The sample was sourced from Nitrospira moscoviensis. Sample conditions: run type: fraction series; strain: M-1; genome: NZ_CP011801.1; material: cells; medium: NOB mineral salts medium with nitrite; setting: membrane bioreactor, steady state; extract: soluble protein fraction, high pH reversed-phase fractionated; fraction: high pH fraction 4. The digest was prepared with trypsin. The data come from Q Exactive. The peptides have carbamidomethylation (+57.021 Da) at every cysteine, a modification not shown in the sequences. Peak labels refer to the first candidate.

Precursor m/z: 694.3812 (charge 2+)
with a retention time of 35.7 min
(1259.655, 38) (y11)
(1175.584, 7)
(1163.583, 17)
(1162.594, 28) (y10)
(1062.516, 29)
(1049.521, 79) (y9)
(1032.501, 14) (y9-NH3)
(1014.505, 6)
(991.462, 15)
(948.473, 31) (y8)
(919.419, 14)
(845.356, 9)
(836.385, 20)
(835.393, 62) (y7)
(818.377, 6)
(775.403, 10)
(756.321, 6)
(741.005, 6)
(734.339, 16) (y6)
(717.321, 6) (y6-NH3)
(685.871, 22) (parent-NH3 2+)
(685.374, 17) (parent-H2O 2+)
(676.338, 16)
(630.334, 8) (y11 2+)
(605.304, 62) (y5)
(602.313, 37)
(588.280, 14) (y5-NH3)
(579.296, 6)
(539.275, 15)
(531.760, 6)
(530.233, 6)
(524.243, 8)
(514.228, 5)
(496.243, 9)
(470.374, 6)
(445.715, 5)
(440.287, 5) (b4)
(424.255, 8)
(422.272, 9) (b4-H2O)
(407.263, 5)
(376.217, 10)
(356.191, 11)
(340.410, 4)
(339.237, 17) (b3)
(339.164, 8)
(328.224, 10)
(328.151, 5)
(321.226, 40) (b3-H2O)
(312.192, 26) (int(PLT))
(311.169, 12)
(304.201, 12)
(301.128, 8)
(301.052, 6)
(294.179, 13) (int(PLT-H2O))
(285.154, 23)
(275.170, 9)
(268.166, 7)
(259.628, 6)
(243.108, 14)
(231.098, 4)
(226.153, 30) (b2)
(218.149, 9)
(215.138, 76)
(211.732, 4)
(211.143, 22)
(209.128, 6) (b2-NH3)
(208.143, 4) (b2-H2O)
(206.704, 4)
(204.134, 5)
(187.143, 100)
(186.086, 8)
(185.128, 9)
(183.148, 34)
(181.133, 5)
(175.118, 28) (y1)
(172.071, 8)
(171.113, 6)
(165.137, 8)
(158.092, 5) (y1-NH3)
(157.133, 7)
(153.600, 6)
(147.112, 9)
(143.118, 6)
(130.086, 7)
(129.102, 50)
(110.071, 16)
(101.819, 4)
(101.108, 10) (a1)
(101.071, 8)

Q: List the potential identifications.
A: KPLTITEPTMTR - very high, 99%
Looks chimeric with: TLIATDVHYSAAK, 2+, precursor 695.37. Ions: y1 147.11, b2 215.14, y2 218.15, b3 328.22, y4 376.22, y5 539.28, y6 676.34, y7 775.40, y10 1062.52